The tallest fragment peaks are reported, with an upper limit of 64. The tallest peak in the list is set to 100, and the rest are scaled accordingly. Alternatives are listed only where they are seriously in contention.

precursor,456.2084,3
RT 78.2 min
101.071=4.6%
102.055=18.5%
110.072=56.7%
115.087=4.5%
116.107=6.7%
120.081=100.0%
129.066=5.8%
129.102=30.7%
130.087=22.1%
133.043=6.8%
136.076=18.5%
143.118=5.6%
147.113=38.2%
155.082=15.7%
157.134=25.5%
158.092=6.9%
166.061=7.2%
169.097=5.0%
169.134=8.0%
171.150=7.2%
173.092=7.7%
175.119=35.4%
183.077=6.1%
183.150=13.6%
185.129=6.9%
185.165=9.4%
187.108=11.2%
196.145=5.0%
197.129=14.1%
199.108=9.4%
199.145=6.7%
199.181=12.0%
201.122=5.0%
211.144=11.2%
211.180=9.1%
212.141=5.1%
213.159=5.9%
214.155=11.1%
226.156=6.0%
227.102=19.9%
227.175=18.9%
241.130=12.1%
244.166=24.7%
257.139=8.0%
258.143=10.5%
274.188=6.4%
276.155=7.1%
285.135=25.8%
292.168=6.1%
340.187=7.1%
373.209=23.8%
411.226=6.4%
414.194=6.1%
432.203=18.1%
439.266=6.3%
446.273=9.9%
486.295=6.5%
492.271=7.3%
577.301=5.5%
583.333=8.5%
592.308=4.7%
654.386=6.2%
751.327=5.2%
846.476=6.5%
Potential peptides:
- FFHFGDENPEK - 99%
Molecular formula: C64H83N15O19
Calculated mass: 1365.5990 Da
Error: +3.2 ppm
Fragment matches: 120.08 F immonium | 110.07 H immonium | 147.11 y1+ | 129.10 y1-H2O+ | 373.21 y3+ | 130.09 y1-NH3+ | 102.06 E immonium | 432.20 b3+ | 187.11 y3++ | 258.14 y2-H2O+ | 276.16 y2+ | 414.19 b3-H2O+ | 751.33 b6+

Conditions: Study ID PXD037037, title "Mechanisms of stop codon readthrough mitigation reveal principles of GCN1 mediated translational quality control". Species listed for the study: Caenorhabditis elegans and Homo sapiens. The proteins underwent trypsin digestion. Peptides were fragmented with HCD and the spectra were recorded on Q Exactive HF.